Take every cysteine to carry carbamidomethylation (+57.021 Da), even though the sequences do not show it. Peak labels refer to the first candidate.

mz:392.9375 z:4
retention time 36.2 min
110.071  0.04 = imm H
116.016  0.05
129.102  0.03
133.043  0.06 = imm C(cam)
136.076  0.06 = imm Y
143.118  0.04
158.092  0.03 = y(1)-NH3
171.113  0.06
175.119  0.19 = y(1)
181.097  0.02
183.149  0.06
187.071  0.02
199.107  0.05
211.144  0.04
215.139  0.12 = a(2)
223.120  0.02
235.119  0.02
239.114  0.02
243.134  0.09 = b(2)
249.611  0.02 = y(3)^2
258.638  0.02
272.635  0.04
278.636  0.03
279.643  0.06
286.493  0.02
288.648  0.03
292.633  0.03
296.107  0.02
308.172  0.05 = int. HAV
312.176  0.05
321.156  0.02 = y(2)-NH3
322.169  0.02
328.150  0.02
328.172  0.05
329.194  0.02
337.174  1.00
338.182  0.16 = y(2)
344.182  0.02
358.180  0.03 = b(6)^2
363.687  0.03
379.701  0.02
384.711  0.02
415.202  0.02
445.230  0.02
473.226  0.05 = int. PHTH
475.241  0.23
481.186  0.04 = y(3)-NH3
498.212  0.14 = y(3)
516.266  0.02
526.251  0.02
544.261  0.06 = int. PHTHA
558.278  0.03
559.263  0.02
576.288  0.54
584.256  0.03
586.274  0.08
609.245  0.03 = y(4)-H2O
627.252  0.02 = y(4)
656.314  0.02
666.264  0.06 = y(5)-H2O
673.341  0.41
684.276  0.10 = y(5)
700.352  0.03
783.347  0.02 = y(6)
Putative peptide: IEPHTHAVGECYR [0.99]
Formula: C67H101N21O21S; Monoisotopic mass: 1567.7202 Da; Precursor error: +0.5 ppm; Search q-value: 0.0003; Protein: Valine--tRNA ligase (valS, A0A857DKL6); Position in protein: 338-350

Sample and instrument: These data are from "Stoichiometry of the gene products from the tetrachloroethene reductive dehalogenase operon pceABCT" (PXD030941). The specimen is from Dehalobacter restrictus. The protease here was trypsin. The fragmentation method was HCD, and the measurements were made on Orbitrap Exploris 480.